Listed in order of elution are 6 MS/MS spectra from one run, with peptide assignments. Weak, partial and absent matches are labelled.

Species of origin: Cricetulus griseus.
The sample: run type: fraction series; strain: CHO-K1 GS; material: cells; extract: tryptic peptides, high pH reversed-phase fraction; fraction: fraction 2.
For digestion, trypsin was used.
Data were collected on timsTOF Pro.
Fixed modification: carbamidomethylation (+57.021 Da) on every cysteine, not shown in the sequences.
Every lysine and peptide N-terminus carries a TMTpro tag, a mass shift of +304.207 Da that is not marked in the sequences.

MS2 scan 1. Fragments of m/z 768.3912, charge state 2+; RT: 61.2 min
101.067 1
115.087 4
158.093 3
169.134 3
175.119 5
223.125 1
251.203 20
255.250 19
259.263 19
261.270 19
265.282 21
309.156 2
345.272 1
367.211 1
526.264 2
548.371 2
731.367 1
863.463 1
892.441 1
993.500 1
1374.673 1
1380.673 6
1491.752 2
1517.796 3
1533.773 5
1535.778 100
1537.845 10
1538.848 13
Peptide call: SGPQMSTPVGDR
Confidence: 90%
Next best: none
Bond coverage: 4 of 11
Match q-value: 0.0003
Order taken from the database: S1-M5, P8-D11
Peak labels:
1535.778: p+
175.119: y1+
158.093: y1-NH3+
526.264: y5-NH3+
993.500: b7+
731.367: y7+
892.441: b6+

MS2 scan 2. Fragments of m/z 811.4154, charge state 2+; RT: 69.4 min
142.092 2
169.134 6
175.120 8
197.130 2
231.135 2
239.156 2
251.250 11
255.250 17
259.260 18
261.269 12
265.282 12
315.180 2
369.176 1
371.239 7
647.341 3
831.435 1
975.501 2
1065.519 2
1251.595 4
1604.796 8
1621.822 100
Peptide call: NNNPSFSADPVR
Confidence: 90%
Next best: none
Bond coverage: 5 of 11
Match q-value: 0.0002
Order taken from the database: N1-N3, P4-S5, F6-S7, A8-D9, P10-V11
Peak labels:
1621.822: p+
175.120: y1+
371.239: y3+
1251.595: b9+
647.341: b3+
975.501: y9+
1065.519: b7+
831.435: b5+

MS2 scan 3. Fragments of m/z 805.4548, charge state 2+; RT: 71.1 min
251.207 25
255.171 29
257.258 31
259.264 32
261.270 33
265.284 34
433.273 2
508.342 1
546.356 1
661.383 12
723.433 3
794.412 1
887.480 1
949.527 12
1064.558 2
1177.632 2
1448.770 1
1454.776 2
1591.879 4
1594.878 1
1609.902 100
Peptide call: QLDPENTGK
Confidence: 90%
Next best: none
Bond coverage: 5 of 8
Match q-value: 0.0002
Order taken from the database: P4-E5, N6-T7, G8-K9
Peak labels:
1609.902: p+
949.527: y6+
661.383: b3+
723.433: y4+
433.273: b1+
1064.558: y7+
1177.632: y8+
887.480: b5+
546.356: b2+
508.342: y2+

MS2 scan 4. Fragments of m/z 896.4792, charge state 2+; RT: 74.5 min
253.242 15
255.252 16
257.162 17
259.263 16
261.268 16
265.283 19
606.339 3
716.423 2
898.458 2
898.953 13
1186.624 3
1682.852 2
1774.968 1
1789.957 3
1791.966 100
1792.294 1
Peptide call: SVDPSGETTYK
Confidence: 60%
Next best: another sequence or form, 40%
Peak labels:
1791.966: p+
606.339: b3+
1186.624: y8+

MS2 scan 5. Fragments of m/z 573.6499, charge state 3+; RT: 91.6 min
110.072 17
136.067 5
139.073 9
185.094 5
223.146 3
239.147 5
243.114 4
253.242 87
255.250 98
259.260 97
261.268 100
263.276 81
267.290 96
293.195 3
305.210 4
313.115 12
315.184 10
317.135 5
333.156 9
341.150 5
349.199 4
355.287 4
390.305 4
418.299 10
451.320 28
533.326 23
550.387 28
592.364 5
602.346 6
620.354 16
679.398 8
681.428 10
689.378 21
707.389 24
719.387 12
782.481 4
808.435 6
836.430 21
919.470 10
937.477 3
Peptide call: LDSSETTMVK
Confidence: 90%
Next best: none
Bond coverage: 9 of 9
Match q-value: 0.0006
Order taken from the database: none
Peak labels:
550.387: y2+
451.320: y1+
707.389: b4+
533.326: b2+
689.378: b4-H2O+
836.430: b5+
620.354: b3+
681.428: y3+
919.470: b6-H2O+
418.299: b1+
679.398: a4+
602.346: b3-H2O+
808.435: a5+
592.364: a3+
390.305: a1+
782.481: y4+
937.477: b6+

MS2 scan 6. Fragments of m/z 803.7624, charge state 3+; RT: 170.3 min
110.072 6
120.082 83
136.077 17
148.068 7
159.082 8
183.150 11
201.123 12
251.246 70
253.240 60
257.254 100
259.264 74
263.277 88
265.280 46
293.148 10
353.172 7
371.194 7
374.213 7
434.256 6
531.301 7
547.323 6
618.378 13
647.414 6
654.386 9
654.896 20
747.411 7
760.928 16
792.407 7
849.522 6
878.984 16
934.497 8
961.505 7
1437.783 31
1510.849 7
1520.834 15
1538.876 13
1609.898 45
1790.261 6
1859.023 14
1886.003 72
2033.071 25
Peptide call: ELAEEKETAFEFLSSA
Confidence: 99%
Next best: none
Bond coverage: 10 of 15
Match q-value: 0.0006
Protein match: Malate dehydrogenase (Mdh1, G3HDQ2)
Order taken from the database: L2-A3, E5-K6, L13-A16
Peak labels:
120.082: immonium F
1886.003: b11+
1609.898: b9+
1437.783: b7+
2033.071: b12+
654.896: b6++
760.928: b8-H2O++
878.984: b10++
1520.834: b8-H2O+
1538.876: b8+
618.378: b3+
934.497: b11-H2O++
747.411: b4+
434.256: b1+